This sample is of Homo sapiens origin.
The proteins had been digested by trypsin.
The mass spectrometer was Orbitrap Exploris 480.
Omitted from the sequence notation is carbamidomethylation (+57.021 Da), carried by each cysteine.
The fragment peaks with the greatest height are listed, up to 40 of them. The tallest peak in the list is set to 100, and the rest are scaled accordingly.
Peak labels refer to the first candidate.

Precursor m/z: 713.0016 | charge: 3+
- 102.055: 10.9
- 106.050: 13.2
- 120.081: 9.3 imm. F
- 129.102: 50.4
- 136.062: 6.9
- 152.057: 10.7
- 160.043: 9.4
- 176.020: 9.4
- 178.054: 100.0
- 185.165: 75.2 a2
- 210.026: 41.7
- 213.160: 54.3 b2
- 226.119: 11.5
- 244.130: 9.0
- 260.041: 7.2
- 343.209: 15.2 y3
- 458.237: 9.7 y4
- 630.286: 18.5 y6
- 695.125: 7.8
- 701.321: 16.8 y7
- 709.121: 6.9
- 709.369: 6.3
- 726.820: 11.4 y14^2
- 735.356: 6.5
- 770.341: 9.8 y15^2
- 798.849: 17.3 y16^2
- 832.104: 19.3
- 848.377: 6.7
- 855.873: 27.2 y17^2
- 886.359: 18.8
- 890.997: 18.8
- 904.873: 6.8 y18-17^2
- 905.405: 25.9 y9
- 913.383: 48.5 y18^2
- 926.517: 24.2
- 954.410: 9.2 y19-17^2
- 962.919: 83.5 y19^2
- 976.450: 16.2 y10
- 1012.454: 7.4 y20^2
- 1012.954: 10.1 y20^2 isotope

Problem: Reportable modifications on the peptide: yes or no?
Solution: Modifications to report: none.

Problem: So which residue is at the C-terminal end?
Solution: R = arginine.

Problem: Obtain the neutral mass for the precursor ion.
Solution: Evaluating 3 × (m/z − 1.00728) gives 2135.983 Da.

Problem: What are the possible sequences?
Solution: LVVDNGSGMCKAGFAGDDAPR (0.99)

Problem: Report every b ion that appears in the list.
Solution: b2.